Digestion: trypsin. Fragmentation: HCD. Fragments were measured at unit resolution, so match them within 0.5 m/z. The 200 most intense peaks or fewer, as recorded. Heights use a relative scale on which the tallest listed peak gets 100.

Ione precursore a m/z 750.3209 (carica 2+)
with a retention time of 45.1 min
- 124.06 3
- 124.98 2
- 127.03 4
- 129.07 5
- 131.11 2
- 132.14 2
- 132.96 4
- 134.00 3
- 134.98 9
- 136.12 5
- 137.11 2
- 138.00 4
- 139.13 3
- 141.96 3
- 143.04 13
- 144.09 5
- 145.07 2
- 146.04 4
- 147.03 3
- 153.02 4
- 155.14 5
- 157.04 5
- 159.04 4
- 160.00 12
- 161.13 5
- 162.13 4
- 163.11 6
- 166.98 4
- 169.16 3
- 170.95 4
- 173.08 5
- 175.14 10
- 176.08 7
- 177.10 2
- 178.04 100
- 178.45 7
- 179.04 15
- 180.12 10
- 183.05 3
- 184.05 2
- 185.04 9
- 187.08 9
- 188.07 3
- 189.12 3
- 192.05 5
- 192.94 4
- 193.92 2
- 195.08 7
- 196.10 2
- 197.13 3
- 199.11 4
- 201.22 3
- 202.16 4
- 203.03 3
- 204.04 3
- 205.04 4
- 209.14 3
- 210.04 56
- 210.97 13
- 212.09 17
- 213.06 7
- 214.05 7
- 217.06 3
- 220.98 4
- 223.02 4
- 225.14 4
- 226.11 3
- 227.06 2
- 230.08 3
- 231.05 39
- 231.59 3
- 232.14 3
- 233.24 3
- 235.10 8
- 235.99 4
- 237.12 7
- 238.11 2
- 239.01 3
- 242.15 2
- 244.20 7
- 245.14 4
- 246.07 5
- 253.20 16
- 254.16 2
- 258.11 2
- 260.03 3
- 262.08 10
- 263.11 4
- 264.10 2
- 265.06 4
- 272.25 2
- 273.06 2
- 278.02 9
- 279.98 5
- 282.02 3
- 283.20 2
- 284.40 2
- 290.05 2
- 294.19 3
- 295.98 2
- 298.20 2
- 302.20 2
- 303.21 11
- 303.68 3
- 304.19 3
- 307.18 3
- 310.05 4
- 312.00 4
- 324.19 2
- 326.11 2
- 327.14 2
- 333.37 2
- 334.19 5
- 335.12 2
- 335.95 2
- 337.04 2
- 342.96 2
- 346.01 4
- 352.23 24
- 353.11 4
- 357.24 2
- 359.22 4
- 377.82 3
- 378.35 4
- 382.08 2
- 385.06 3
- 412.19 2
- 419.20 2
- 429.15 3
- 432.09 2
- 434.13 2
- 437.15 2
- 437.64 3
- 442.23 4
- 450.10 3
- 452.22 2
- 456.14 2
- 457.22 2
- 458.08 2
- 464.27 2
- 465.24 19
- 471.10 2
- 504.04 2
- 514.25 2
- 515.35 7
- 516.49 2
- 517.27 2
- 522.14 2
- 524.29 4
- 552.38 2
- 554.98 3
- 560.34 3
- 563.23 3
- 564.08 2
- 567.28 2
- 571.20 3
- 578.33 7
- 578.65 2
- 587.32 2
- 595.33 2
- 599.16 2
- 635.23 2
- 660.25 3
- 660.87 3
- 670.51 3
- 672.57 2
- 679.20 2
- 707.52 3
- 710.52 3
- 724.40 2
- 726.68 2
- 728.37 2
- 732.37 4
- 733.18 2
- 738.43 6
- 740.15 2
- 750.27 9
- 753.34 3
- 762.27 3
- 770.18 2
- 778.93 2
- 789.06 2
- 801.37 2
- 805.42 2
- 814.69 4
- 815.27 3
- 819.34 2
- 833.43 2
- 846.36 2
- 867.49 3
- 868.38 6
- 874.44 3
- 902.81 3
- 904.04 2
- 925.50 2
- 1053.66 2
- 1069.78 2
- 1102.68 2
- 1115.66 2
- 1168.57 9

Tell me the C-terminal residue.
Aspartate (D).

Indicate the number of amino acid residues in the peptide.
13 residues in total.

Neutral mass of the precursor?
Multiplying (m/z − 1.00728) by 2 gives a neutral mass of 1498.627 Da.

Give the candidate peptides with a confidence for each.
DHVLLC(cam)EGEDTPD [confident]

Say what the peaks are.
a2+ = 225.14, y2+ = 231.05, b2-H2O+ = 235.10, b2+ = 253.20, a3+ = 324.19, b3-H2O+ = 334.19, b3+ = 352.23, b3+ isotope = 353.11, b4+ = 465.24, b5-H2O+ = 560.34, b5+ = 578.33, b6+ = 738.43, y7+ = 762.27, b7+ = 867.49, b10+ = 1168.57